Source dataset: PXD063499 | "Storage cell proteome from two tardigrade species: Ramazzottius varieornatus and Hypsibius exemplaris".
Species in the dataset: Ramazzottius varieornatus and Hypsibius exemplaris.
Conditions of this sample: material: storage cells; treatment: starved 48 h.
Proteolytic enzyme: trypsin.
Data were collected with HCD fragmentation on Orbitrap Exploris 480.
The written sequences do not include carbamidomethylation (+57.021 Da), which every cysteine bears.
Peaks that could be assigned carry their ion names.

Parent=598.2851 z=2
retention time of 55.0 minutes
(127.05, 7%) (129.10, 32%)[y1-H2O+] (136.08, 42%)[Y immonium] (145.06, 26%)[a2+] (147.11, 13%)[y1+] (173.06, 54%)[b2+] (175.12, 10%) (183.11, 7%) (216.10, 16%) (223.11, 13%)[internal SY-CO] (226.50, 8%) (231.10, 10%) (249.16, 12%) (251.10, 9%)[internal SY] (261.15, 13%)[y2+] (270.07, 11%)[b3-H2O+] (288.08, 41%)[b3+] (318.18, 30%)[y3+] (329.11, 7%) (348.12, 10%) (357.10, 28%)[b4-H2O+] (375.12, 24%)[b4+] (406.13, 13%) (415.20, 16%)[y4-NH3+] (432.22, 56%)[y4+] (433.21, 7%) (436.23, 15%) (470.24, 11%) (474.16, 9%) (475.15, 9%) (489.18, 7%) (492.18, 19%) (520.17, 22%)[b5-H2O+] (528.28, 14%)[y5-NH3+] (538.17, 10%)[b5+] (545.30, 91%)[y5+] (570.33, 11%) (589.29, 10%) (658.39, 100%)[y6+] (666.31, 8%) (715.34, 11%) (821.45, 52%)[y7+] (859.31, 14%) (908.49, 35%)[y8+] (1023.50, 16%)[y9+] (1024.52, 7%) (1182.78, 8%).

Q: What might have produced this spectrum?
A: DGDSYILNGNK - 0.99

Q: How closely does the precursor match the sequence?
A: That is an error of +3.3 ppm, since the calculated m/z is 598.2831.